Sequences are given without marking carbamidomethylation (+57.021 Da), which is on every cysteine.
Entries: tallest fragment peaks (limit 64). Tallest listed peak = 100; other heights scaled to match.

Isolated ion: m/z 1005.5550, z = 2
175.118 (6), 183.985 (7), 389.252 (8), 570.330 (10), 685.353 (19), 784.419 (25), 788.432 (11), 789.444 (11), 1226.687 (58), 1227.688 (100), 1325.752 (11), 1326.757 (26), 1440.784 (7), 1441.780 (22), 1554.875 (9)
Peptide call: KAEQLDVPILDHVYITR, probable
Mods: none | Monoisotopic mass: 2009.0946 Da | Precursor error: +0.4 ppm | Bonds covered: 6 of 16 | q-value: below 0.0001 | Neutral mass: 2009.095 Da | Order taken from the database: K1-L5, P8-D11, H12-Y14, I15-T16
Ions assigned: y1 (175.118), y3 (389.252), b5 (570.330), b6 (685.353), b7 (784.419), y6 (788.432), y10 (1226.687), y11 (1325.752), y12 (1440.784), b13-NH3 (1441.780)

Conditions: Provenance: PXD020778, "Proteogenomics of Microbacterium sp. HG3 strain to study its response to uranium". The sample was sourced from Microbacterium sp. Sample conditions: strain: HG3. Digested with trypsin. Measured on Q Exactive HF.